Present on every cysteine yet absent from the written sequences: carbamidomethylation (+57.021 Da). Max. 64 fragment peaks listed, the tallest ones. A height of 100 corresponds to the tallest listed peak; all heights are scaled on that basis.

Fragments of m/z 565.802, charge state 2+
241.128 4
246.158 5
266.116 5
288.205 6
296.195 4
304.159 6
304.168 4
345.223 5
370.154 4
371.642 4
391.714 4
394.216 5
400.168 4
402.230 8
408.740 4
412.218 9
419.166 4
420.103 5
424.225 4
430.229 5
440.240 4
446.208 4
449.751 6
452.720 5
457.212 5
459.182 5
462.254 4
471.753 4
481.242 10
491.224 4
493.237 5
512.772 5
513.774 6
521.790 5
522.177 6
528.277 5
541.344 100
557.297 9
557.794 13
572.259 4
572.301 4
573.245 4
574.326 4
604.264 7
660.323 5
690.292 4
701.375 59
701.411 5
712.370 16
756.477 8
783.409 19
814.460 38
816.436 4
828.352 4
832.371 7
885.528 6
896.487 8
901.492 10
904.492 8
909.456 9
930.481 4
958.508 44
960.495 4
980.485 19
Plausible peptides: {"TAGSLCPVVAR": "confident, 99%"}
Mods: only the fixed ones
Intensity explained: 46%
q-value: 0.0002
Protein's organism: Caulobacter vibrioides
Observed mass: 1129.589 Da
Specificity: one end was not made by the enzyme
Order taken from the database: T1-A2, P7-V8, A10-R11
Fragment matches:
y5 541.344
y6 701.375
y9 958.508
y7 814.460
y8 901.492
b5-H2O 412.218
y3 345.223
b5 430.229
y2 246.158
PVV internal 296.195

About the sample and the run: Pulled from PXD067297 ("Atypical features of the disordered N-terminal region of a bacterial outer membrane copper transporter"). The analysed material came from Caulobacter vibrioides NA1000. Conditions of this sample: strain: NA1000; medium: PYE. Cleavage enzyme: trypsin. Acquisition instrument: timsTOF Pro.